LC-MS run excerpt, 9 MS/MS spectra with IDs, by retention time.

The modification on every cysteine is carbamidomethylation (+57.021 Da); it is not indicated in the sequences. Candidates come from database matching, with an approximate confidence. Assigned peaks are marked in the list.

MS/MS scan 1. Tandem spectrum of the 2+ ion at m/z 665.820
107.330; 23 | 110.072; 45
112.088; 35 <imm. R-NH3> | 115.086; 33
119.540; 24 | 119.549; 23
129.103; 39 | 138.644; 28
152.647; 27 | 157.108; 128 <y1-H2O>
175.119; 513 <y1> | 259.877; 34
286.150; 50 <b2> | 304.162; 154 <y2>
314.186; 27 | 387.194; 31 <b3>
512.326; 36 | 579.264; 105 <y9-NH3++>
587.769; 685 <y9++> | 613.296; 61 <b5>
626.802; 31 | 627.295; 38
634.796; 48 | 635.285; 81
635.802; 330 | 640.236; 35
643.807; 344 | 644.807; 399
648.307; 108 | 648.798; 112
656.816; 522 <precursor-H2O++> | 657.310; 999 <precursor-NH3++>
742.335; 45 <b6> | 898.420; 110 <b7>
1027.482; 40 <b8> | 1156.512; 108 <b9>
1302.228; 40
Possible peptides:
  RETPEEREER | 99%
PTMs: none
Theoretical neutral mass: 1329.6273 Da
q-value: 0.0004

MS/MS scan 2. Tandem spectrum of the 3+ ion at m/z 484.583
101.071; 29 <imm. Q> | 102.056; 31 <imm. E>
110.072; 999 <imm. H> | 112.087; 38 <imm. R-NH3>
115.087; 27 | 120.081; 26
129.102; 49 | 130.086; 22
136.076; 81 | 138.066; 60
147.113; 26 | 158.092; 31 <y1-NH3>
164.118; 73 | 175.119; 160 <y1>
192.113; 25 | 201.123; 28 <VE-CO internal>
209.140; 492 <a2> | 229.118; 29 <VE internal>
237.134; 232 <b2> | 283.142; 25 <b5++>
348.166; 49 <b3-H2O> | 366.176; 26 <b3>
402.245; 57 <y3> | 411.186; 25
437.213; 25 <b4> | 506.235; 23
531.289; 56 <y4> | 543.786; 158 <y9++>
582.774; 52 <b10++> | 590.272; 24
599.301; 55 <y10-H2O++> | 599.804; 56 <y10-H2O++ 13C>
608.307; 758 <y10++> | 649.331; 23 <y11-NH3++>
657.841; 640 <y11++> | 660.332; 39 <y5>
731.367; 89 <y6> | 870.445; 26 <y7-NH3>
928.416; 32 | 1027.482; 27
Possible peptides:
  HVEAQRAEENIR | 99%
PTMs: none
Theoretical neutral mass: 1450.7277 Da
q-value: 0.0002

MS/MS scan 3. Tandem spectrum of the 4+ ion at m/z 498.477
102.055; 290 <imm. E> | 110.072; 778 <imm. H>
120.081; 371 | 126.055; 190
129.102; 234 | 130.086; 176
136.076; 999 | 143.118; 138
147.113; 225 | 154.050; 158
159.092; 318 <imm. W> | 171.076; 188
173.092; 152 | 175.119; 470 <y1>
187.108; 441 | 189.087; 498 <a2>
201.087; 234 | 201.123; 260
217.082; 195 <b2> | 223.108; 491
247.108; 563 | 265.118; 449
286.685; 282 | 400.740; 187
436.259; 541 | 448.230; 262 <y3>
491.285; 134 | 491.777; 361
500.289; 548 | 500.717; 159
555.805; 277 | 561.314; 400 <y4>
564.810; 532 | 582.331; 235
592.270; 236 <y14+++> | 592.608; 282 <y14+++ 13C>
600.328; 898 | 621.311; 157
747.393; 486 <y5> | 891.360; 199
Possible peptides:
  SECSRAEETGHWLWSR | 90%
PTMs: only the fixed ones
Theoretical neutral mass: 1989.8752 Da
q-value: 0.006

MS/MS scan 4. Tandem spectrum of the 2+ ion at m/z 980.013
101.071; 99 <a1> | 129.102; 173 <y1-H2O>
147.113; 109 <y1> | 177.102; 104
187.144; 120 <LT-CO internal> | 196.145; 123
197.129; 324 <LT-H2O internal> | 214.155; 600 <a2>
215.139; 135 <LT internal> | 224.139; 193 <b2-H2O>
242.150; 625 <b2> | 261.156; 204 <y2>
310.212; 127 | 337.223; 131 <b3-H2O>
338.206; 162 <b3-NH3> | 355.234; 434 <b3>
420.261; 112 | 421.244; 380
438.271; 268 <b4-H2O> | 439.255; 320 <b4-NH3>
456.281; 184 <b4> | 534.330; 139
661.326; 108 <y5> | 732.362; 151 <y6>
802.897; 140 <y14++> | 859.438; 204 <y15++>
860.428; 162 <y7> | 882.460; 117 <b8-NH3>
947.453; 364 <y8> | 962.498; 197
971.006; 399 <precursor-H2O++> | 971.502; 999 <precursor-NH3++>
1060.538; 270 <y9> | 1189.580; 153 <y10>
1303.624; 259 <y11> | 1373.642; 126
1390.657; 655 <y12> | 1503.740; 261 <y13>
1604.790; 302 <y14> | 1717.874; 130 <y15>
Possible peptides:
  QLLTLSNELSQARDENK | 99%
PTMs: none
Theoretical neutral mass: 1958.0069 Da
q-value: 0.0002

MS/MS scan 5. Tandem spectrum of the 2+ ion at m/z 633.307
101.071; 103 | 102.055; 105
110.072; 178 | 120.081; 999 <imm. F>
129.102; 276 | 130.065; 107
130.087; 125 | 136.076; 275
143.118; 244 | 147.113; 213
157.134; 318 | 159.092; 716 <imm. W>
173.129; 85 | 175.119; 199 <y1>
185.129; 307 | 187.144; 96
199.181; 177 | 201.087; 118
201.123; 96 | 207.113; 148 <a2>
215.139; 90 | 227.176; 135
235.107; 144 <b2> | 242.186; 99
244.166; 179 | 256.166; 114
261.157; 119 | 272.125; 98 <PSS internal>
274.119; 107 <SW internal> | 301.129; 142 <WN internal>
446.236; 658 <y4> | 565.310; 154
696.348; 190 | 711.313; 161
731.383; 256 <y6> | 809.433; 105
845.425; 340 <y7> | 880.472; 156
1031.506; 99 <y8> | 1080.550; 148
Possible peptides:
  FSWNVWPSSR | 99%
PTMs: none
Theoretical neutral mass: 1264.5989 Da
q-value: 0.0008

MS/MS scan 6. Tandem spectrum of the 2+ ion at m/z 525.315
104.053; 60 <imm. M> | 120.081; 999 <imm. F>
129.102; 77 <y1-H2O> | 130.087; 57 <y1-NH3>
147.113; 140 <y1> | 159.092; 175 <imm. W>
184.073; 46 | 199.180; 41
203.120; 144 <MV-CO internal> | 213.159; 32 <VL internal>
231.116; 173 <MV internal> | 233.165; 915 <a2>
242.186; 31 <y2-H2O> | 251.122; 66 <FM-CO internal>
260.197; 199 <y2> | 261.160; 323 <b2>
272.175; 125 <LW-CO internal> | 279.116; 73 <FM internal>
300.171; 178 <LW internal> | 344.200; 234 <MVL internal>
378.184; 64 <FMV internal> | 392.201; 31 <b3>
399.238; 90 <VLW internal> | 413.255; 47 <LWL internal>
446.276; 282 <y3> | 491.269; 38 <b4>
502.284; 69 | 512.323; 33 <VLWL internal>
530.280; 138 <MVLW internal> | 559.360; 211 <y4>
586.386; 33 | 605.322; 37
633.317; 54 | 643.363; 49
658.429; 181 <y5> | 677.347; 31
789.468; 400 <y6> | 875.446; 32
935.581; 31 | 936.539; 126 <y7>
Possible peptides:
  LFMVLWLK | 99%
PTMs: none
Theoretical neutral mass: 1048.6143 Da
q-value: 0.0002

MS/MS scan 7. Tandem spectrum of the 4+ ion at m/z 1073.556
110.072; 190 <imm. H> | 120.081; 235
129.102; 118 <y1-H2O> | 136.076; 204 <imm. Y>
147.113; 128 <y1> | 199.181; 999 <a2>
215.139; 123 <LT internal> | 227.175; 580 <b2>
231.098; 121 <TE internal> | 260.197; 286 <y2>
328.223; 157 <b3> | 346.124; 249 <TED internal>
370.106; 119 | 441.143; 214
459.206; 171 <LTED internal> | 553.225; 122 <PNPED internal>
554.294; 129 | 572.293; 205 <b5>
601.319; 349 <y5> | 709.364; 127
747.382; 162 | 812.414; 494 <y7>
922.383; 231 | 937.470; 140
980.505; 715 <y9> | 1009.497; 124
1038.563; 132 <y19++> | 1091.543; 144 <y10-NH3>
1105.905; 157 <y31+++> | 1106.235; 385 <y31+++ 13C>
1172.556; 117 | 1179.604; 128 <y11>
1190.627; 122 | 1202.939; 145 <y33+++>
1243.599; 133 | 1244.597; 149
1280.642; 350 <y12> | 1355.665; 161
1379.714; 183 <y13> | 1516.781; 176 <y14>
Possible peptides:
  LLTEDIYQPRAPSAEVEMTAYVILAHVTAQPAPNPEDLK | 90%
PTMs: none
Theoretical neutral mass: 4290.1882 Da
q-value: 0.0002

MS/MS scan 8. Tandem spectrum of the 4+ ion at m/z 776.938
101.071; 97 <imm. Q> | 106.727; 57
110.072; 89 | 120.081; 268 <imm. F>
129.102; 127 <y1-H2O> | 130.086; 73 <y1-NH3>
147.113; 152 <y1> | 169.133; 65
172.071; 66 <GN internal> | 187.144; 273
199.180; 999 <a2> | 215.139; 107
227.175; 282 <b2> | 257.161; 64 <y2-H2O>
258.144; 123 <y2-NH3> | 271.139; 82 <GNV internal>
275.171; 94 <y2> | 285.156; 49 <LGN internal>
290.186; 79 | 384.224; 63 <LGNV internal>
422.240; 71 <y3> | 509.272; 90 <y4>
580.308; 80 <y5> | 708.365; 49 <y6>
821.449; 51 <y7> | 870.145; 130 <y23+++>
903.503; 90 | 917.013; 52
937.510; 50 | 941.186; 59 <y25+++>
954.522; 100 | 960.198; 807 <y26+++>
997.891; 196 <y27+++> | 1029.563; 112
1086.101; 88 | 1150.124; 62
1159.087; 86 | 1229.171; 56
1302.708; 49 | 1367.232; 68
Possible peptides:
  LLGNVLVVVLARRFGSEFSPELQASFQK | 90%
PTMs: none
Theoretical neutral mass: 3103.7182 Da
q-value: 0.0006

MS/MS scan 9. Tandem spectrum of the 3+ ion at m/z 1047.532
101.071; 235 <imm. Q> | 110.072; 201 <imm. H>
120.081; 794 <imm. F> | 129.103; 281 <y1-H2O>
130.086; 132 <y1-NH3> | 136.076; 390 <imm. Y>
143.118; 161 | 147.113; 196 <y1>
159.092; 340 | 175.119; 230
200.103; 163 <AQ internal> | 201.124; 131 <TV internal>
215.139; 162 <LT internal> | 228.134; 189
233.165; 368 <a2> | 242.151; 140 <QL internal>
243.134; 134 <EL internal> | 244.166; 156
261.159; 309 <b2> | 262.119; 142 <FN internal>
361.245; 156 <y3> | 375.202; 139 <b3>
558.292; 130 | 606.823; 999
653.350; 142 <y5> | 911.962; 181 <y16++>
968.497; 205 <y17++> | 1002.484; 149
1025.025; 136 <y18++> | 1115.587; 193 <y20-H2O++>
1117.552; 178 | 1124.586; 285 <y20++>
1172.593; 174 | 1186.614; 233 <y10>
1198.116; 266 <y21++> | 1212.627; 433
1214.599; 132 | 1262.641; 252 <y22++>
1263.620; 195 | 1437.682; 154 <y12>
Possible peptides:
  IFNNQEFAQLLAQSVNHGFETVYELTK | 99%
PTMs: none
Theoretical neutral mass: 3139.5615 Da
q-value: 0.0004

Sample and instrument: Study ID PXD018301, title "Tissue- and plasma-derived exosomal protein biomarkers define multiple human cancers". Species listed for the study: Homo sapiens and Mus musculus. The study profiles the proteome of exosomes and exomeres from cancer cell lines, tissue explants, plasma and other bodily fluids to find pan-exosome markers and cancer-specific exosomal protein biomarkers. Experimental condition: strain: 4T1 (breast cancer cell line); material: exosomes from cell culture supernatant; extract: sequential ultracentrifugation, tryptic digest. Proteins were digested with trypsin. Tandem mass spectra were obtained by HCD.